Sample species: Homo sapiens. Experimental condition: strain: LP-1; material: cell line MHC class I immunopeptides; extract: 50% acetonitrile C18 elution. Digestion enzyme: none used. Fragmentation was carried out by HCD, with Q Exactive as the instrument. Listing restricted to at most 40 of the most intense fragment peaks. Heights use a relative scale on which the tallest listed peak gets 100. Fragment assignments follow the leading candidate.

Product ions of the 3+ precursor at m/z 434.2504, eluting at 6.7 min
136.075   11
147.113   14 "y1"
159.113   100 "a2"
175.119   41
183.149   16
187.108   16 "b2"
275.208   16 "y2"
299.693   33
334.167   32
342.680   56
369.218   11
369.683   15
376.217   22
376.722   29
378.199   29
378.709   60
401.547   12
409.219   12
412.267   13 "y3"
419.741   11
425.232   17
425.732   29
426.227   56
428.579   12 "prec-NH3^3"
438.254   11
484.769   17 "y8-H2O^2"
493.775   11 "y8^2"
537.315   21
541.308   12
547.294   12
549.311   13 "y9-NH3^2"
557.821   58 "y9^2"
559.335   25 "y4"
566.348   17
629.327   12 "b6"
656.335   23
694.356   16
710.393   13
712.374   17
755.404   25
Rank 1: SVKEQGLFHKK - 0.99
Calculated mass: 1299.7299 Da
Error: -0.4 ppm
Matched intensity: 32%
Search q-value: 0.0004
From protein: Intermembrane lipid transfer protein VPS13C (VPS13C, Q709C8)
Observed mass: 1299.729 Da